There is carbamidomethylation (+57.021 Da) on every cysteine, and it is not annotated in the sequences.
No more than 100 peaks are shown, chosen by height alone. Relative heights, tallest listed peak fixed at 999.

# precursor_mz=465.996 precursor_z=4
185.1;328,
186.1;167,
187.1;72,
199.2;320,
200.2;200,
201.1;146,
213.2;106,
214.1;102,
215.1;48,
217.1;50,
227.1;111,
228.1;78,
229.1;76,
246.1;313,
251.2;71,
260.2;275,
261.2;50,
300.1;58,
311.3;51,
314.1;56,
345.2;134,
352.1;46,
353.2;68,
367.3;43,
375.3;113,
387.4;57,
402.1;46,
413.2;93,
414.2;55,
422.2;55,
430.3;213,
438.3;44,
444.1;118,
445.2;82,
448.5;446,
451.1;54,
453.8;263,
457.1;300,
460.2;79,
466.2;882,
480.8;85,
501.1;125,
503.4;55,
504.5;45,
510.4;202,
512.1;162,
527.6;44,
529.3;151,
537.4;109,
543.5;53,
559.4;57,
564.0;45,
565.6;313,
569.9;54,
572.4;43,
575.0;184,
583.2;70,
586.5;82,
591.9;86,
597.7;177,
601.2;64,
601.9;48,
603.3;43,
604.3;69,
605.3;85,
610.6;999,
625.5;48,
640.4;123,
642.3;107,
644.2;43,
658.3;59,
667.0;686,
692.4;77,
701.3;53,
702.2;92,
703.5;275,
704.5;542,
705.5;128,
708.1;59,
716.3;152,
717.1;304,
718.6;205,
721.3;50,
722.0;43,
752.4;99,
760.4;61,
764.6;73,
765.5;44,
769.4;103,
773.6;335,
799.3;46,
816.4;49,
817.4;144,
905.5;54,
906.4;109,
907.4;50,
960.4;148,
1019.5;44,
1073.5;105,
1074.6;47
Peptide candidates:
1) AIMNVLAELHQEHDLK (confident)
Calculated monoisotopic mass: 1859.9564 Da | Bond coverage: 11 of 15 | Protein match: CCR4-NOT transcription complex subunit 1 (Cnot1, Q6ZQ08) | Position in protein: 1260-1275 | Measured neutral mass: 1859.955 Da | Stretches of unproven order: A1-I2, Q11-H13, L15-K16
Peak assignments: 260.2 y2+ | 375.3 y3+ | 769.4 y6+ | 906.4 y7+ | 453.8 y7++ | 1019.5 y8+ | 510.4 y8++ | 575.0 y9++ | 610.6 y10++ | 667.0 y11++ | 716.3 y12++ | 773.6 y13++ | 185.1 b2+ | 430.3 b4+ | 529.3 b5+ | 642.3 b6+ | 752.4 y6-NH3+ | 907.4 y7+ isotope

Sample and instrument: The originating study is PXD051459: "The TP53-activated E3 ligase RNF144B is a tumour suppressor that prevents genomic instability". This one is from Mus musculus. The sample: material: oncogene-expressing (E1A, HRas G12V) mouse embryonic fibroblasts; genotype: Rnf144b knockdown (shRNA); medium: DMEM with 10% FBS. Protein cleavage by trypsin. The spectra come from Orbitrap Eclipse, and fragmentation was by HCD. Fragment masses are of low resolution, good to about 0.5 m/z.